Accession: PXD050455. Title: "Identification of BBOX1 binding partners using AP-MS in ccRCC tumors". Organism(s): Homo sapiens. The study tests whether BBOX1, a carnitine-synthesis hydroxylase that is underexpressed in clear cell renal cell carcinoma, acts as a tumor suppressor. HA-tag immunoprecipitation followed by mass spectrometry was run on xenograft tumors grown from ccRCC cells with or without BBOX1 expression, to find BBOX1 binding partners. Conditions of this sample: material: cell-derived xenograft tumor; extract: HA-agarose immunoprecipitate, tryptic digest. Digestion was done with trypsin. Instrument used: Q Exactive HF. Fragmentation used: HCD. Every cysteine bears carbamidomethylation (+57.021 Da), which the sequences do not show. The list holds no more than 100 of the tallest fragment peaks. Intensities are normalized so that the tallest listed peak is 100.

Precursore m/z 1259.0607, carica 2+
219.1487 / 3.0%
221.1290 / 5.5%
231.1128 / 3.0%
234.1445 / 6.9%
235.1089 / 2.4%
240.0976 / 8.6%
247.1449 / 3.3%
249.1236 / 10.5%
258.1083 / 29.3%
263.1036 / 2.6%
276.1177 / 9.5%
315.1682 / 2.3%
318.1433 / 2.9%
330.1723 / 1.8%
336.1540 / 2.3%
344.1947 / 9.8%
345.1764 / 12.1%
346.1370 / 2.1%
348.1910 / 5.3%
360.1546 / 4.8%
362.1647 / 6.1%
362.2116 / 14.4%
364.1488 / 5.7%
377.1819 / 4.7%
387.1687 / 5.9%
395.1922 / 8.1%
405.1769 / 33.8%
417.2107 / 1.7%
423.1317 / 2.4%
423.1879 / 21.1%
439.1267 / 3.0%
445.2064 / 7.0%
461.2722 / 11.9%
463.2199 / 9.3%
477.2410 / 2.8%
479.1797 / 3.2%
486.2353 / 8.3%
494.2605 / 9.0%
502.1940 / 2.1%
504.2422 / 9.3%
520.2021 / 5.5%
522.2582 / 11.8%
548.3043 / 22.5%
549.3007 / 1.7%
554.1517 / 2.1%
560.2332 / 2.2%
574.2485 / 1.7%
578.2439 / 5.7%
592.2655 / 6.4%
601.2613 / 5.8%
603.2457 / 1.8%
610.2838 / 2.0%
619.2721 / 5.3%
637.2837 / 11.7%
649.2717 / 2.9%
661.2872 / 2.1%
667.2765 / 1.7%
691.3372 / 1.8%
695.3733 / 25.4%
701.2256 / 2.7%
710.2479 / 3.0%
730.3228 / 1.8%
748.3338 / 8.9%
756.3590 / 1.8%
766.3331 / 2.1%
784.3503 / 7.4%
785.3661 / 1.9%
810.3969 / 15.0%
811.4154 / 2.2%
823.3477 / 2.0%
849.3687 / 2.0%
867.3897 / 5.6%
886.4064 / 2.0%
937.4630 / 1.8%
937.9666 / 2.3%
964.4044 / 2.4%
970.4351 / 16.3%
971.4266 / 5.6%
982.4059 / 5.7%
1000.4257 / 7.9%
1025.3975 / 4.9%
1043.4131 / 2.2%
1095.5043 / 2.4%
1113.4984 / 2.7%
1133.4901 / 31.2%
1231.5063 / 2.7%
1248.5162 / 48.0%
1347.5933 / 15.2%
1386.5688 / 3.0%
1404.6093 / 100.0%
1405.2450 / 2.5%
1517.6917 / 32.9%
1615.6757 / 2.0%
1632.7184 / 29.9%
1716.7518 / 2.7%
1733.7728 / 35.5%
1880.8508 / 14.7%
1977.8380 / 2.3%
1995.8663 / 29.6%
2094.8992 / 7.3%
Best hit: SSTFVDFTDIGVDYCDFSVQSK
Certainty: very strong, 99%
Formula: C111H161N25O40S
Mass error: +0.6 ppm
Intensity explained: 81%
Backbone bonds with an ion: 17 of 21
Protein: Gamma-butyrobetaine dioxygenase (BBOX1, O75936)
Position in protein: 253-274
Species: Homo sapiens
Neutral mass: 2516.107 Da
Termini: one end was not made by the enzyme
What each peak is: 234.1445 -> y2 | 461.2722 -> y4 | 548.3043 -> y5 | 695.3733 -> y6 | 810.3969 -> y7 | 970.4351 -> y8 | 1133.4901 -> y9 | 1248.5162 -> y10 | 1347.5933 -> y11 | 1404.6093 -> y12 | 1517.6917 -> y13 | 1632.7184 -> y14 | 1733.7728 -> y15 | 867.3897 -> y15(2+) | 1880.8508 -> y16 | 1995.8663 -> y17 | 276.1177 -> b3 | 423.1879 -> b4 | 522.2582 -> b5 | 637.2837 -> b6 | 784.3503 -> b7 | 1000.4257 -> b9 | 1113.4984 -> b10 | 344.1947 -> y3-H2O | 345.1764 -> y3-NH3 | 1231.5063 -> y10-NH3 | 1615.6757 -> y14-NH3 | 1716.7518 -> y15-NH3 | 1977.8380 -> y17-H2O | 258.1083 -> b3-H2O | 405.1769 -> b4-H2O | 504.2422 -> b5-H2O | 619.2721 -> b6-H2O | 766.3331 -> b7-H2O | 982.4059 -> b9-H2O | 1095.5043 -> b10-H2O | 395.1922 -> a4 | 494.2605 -> a5 | 756.3590 -> a7 | 219.1487 -> int. FV-CO | 221.1290 -> int. TF-CO | 231.1128 -> int. TF-H2O | 235.1089 -> int. FS | 247.1449 -> int. FV | 249.1236 -> int. TF | 263.1036 -> int. DF | 315.1682 -> int. SVQ | 318.1433 -> int. STF-H2O | 336.1540 -> int. STF | 346.1370 -> int. DFT-H2O | 348.1910 -> int. TFV | 364.1488 -> int. DFT | 423.1317 -> int. CDF | 439.1267 -> int. DYC | 463.2199 -> int. TFVD | 479.1797 -> int. DFTD | 554.1517 -> int. DYCD